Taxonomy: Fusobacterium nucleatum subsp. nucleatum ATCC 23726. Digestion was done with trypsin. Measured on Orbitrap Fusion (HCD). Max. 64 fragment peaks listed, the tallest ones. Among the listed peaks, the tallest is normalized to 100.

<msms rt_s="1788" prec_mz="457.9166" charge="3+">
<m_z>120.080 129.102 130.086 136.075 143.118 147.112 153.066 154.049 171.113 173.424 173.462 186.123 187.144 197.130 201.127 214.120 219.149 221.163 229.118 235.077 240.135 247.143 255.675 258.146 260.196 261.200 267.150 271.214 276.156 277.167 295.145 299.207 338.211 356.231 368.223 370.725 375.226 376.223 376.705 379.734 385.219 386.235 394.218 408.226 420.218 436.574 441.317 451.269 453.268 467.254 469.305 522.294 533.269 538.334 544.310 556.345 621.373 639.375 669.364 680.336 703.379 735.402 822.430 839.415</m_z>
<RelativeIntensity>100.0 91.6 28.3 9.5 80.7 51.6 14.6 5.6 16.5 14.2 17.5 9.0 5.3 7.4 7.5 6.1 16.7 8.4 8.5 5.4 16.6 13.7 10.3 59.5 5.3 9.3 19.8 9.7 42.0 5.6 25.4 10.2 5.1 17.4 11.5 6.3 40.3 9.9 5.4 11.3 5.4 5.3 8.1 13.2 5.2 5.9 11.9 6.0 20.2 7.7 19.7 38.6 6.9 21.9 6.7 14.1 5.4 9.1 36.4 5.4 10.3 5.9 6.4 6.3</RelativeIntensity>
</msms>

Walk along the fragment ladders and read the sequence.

The precursor sits at m/z 457.9166 with charge 3+, so the neutral mass is 1370.728 Da.

y series, C-terminal residue first, counted from water plus a proton (19.018):
y1 147.112: +128.094 = K
y2 276.156: +129.044 = E
y3 375.226: +99.070 = V
y4 522.294: +147.068 = F
y5 669.364: +147.070 = F
Delta mass, final y ion to intact peptide (MH+): 702.37 = a gap of unknown composition

The b series is read from the N-terminus and starts from a proton (1.007):
b2 171.113: +170.106 = maybe A + V, or G + L/I; order not shown
b3 299.207: +128.094 = K
b4 356.231: +57.024 = G
b5 469.305: +113.074 = L/I
b6 556.345: +87.040 = S
b7 703.379: +147.034 = M(+15.99)

The steps fix [gap 170.106]KGLSM[Oxidation]FFVEK, where a mass stands for residues that they leave open. Read L as L or I.

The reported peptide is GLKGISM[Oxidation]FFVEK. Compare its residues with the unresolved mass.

- GL: calculated 170.106, observed 170.106
The whole peptide comes to 1370.727 Da, against 1370.728 measured.

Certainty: near certain
Ions assigned: y1 +K at 147.112, y2 +E at 276.156, y3 +V at 375.226, y4 +F at 522.294, y5 +F at 669.364, b2 +GL at 171.113, b3 +K at 299.207, b4 +G at 356.231, b5 +I at 469.305, b6 +S at 556.345, b7 +M[Oxidation] at 703.379, y1-H2O at 129.102, y1-NH3 at 130.086, y2-H2O at 258.146, b6-H2O at 538.334, a2 at 143.118, a3 at 271.214, a5 at 441.317, internal-KG at 186.123, internal-FV-CO at 219.149, internal-VE at 229.118, internal-SM[Oxidation] at 235.077, internal-FV at 247.143, internal-FF-CO at 267.150, internal-FF at 295.145, F immonium at 120.080